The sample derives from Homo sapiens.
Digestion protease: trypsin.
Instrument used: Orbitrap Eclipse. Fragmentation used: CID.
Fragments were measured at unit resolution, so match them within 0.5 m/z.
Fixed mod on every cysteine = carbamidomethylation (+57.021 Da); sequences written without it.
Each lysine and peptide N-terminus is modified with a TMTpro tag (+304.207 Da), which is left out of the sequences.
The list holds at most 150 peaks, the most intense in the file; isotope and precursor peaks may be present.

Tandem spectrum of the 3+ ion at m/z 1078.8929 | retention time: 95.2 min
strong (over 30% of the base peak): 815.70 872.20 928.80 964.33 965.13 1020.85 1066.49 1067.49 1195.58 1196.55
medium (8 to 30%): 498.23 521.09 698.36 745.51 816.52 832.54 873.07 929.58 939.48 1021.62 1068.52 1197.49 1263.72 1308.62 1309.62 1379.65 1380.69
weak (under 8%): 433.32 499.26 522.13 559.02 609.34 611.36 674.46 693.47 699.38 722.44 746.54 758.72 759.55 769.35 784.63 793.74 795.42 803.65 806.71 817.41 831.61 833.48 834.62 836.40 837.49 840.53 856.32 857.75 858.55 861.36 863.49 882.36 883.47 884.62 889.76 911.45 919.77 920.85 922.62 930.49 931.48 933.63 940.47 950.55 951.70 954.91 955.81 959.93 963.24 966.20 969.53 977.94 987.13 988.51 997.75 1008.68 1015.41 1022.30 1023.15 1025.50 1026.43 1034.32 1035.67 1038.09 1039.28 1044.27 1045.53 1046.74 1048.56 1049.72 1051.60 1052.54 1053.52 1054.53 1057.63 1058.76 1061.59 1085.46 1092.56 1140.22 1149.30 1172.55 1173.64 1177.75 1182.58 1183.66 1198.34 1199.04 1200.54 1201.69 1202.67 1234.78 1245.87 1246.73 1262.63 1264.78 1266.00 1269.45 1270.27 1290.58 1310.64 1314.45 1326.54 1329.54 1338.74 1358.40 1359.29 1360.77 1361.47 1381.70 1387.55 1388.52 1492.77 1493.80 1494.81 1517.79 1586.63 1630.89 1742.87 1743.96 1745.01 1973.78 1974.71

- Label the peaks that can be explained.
  498.23,y3
611.36,y4
698.36,y5
769.35,y6
840.53,y7
969.53,y8
1066.49,y9
1195.58,y10
1308.62,y11
1379.65,y12
1492.77,y13
988.51,y17(2+)
433.32,b1
674.46,b4
745.51,b5
832.54,b6
815.70,b13(2+)
1742.87,b14
872.20,b14(2+)
928.80,b15(2+)
964.33,b16(2+)
1020.85,b17(2+)
1048.56,y9-18
499.26,y3 iso1
699.38,y5 iso1
746.54,b5 iso1
833.48,b6 iso1
1049.72,y9-18 iso1
1067.49,y9 iso1

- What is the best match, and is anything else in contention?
  QAGLASPENSEQLIIALEPEAASIYCR
Certainty: high, 99%
Also possible: none

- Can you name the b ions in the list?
  b1, b4, b5, b6, b13, b14, b15, b16 and b17.

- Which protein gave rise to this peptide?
  Heat shock 70 kDa protein 12A (HSPA12A, O43301), residues 221 to 247.

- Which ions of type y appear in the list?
  y3, y4, y5, y6, y7, y8, y9, y10, y11, y12, y13 and y17.